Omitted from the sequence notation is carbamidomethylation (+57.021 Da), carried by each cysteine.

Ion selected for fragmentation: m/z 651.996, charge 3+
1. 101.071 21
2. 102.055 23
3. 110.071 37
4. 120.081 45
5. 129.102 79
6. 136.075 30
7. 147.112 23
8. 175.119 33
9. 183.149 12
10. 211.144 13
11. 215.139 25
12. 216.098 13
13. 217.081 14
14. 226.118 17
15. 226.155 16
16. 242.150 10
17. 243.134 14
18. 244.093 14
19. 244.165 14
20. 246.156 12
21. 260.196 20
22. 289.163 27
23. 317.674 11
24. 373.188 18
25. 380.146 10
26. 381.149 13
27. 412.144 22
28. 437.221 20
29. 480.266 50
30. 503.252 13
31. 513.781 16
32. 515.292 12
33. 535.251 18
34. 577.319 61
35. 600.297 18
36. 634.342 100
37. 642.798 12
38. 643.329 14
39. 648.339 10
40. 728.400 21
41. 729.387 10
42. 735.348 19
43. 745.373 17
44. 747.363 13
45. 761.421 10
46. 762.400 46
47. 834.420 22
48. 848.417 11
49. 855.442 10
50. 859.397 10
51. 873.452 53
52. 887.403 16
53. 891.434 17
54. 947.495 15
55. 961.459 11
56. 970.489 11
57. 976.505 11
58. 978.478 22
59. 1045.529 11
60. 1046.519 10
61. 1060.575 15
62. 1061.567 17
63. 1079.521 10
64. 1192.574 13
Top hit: KPPLYEFTSEQGPPHAR
Confidence: secure, 99%
Lower-ranked matches: n/a
Mods: none | Formula: C89H132N24O26 | Calculated monoisotopic mass: 1952.9745 Da | Matched intensity: 53% | Cleavages seen: 11 of 16 | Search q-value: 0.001 | Neutral mass: 1952.966 Da | Termini: one end was not made by the enzyme | Order taken from the database: K1-P2, P3-E6, P14-H15
Ion assignments: immonium Q 101.071; immonium E 102.055; immonium H 110.071; immonium F 120.081; immonium Y 136.075; y1 175.119; int(PL-CO) 183.149; int(PL) 211.144; int(SE) 217.081; b2 226.155; y2 246.156; y5^2 289.163; y6^2 317.674; y7-NH3^2 373.188; y8-H2O^2 437.221; y4 480.266; int(PLYE) 503.252; y5 577.319; y6 634.342; b6 728.400; y7-NH3 745.373; y7 762.400; y8 891.434; b8 976.505; y9 978.478; b9-H2O 1045.529; b9-NH3 1046.519; y10 1079.521

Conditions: Source organism: Dreissena rostriformis bugensis. Sample conditions: material: digestive gland. Proteolytic enzyme: trypsin. The mass spectrometer was Q Exactive HF-X.